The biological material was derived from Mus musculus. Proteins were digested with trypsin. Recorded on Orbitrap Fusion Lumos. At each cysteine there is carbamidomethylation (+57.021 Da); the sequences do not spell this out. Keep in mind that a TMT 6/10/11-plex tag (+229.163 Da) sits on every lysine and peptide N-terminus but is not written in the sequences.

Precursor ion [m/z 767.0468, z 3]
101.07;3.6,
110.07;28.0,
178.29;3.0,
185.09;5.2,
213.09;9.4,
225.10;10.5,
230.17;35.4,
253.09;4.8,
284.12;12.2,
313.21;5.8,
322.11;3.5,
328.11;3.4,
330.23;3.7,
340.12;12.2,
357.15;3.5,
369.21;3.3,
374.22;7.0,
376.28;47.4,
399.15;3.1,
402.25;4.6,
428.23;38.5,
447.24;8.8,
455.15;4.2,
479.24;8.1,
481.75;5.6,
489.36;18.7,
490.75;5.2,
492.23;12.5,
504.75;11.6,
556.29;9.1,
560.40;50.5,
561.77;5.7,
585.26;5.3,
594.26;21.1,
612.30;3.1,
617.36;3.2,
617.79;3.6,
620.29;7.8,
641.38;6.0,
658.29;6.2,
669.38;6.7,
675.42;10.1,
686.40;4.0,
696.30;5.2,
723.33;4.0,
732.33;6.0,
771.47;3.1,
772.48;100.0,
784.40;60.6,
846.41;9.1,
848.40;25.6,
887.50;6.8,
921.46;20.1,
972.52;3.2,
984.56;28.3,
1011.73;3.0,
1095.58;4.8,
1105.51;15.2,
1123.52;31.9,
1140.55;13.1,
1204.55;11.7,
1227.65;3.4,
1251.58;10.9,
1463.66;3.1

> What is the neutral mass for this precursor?
By the relation M = (m/z − 1.00728) × 3, M is 2298.119 Da.

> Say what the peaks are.
772.48,y5
784.40,b6-64
560.40,y3
376.28,y1
428.23,b2-64
230.17,whole tag
1123.52,b9-64
984.56,y7
110.07,immonium H
848.40,b6
594.26,b9(2+)
921.46,b7-64
489.36,y2
492.23,b2
340.12,internal DHS
284.12,internal PDA
1251.58,b10-64
225.10,internal HS
675.42,y4
213.09,internal PD
556.29,b4-64
620.29,b4
887.50,y6
669.38,b5-64
658.29,b10(2+)
585.26,b9-18(2+)
185.09,internal PD-28
1095.58,y8-17
253.09,internal DH
455.15,internal DHSD
101.07,immonium Q
322.11,internal DHS-18
1227.65,y9
328.11,internal DPD
1463.66,b12-64
399.15,internal DPDA

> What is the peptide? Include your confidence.
M[+15.9949]N[+0.9840]GALDHSDQPDPDAIK 99%

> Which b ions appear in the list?
b2, b4, b6, b9 and b10.